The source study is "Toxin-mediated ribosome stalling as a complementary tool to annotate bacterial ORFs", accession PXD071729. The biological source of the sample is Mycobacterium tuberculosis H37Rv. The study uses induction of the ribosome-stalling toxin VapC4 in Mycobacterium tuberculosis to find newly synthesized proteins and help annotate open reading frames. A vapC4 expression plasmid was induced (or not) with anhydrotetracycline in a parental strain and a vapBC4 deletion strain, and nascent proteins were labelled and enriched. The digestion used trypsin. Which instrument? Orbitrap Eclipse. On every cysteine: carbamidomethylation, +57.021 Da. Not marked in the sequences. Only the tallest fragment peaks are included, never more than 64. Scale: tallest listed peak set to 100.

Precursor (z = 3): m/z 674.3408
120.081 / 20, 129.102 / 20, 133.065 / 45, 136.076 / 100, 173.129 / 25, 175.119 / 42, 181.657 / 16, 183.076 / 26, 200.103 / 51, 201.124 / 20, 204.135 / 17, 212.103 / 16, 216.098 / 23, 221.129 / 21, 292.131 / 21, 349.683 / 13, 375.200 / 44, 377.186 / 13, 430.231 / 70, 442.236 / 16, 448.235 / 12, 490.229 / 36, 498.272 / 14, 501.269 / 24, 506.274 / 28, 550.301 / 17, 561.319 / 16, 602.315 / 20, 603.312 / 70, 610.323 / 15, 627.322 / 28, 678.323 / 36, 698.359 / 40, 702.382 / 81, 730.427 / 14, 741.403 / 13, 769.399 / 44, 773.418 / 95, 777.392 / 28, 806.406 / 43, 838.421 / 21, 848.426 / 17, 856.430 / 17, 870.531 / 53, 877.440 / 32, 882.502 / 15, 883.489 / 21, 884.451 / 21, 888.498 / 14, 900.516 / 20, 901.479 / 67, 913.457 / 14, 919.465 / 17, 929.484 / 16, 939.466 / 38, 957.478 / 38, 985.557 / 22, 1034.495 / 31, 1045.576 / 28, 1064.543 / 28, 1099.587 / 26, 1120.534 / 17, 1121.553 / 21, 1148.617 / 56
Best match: DRNGLAAASTYQAVIDAER
Estimated confidence: secure
Modifications: none
Chemical formula: C84H137N27O31
Cleavages seen: 12 of 18
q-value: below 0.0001
Taxon: Mycobacterium tuberculosis
Order taken from the database: D1-A6, A17-E18
Interpreted peaks:
136.08,imm Y
175.12,y(1)
200.10,int. QA
292.13,int. YQ
349.68,b(7)++
375.20,y(3)
442.24,y(8)-H2O++
490.23,y(4)
603.31,y(5)
627.32,b(6)
698.36,b(7)
702.38,y(6)
741.40,a(8)
769.40,b(8)
773.42,y(7)
838.42,b(9)-H2O
856.43,b(9)
884.45,y(8)-NH3
901.48,y(8)
929.48,a(10)
939.47,b(10)-H2O
957.48,b(10)
1064.54,y(9)
1120.53,b(11)